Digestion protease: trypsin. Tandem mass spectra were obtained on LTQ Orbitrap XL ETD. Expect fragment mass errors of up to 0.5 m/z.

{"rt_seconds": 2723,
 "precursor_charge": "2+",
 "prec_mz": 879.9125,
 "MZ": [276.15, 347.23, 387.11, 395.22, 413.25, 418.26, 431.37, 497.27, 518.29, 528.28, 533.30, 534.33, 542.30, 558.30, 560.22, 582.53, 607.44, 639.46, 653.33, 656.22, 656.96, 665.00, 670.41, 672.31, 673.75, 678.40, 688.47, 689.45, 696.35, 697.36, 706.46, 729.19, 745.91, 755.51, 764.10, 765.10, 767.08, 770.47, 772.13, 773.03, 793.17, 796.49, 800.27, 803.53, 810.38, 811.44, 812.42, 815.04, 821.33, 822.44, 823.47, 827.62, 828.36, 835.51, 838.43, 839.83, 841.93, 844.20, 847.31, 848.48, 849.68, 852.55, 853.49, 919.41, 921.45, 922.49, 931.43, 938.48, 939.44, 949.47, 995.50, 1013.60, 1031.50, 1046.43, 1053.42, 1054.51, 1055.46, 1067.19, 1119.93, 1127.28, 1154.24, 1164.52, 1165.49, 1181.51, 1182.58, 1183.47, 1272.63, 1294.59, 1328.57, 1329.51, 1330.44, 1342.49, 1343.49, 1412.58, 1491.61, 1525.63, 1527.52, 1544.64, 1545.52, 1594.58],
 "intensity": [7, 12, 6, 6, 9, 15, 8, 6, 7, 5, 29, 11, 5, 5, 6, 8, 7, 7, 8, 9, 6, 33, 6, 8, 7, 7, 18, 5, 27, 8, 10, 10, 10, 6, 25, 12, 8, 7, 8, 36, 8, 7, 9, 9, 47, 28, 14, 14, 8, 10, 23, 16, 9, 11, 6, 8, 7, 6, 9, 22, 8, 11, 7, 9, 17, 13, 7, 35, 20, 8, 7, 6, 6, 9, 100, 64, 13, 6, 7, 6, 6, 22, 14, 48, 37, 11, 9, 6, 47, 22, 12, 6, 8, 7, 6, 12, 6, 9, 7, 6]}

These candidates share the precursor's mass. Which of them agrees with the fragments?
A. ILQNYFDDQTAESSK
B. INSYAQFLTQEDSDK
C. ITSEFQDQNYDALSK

C

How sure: 99%
Annotated peaks: 347.23: y3, 413.25: b4-H2O, 418.26: y4, 533.30: y5, 534.33: y5+i, 560.22: b5-H2O, 665.00: y11^2, 696.35: y6, 697.36: y6+i, 706.46: b6, 773.03: y13^2, 810.38: y7, 811.44: y7+i, 821.33: b7, 823.47: y14^2, 921.45: y8-NH3 or a8, 931.43: b8-H2O, 938.48: y8, 939.44: y8+i, 949.47: b8, 1046.43: b9-NH3, 1053.42: y9, 1054.51: y9+i, 1164.52: y10-NH3, 1165.49: y10-NH3+i, 1181.51: y10, 1182.58: y10+i, 1328.57: y11, 1329.51: y11+i, 1412.58: b12, 1525.63: b13, 1544.64: y13, 1545.52: y13+i